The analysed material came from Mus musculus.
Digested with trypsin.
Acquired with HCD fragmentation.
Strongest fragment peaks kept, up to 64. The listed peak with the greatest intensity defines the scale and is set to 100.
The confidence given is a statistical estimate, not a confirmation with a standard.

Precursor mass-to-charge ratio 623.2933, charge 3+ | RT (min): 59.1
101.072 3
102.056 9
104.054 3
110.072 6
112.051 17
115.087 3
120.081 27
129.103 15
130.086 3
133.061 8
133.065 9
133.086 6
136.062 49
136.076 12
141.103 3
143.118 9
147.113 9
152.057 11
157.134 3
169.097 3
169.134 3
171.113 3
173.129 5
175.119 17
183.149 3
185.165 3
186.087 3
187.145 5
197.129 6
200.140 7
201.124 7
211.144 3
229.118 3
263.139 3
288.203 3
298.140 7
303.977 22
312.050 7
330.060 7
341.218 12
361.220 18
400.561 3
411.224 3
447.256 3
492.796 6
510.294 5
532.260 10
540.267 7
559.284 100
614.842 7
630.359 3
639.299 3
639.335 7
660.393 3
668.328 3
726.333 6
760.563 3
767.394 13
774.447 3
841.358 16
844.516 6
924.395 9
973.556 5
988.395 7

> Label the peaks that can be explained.
mz,ion
147.113,y1 +K
639.299,y5
726.333,y6 +S
841.358,y7 +D
988.395,y8 +M[Oxidation]
197.129,b2 +VP
510.294,b5 +AEL
639.335,b6 +E
767.394,b7 +Q
129.103,y1-H2O
130.086,y1-NH3
924.395,y8-CH4SO
169.134,a2
101.072,Imm-Q
102.056,Imm-E
104.054,Imm-M
120.081,Imm-F

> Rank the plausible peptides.
VPAELEQIM[Oxidation]DSDTFEK (prob. 99%)

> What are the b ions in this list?
b2, b5, b6 and b7.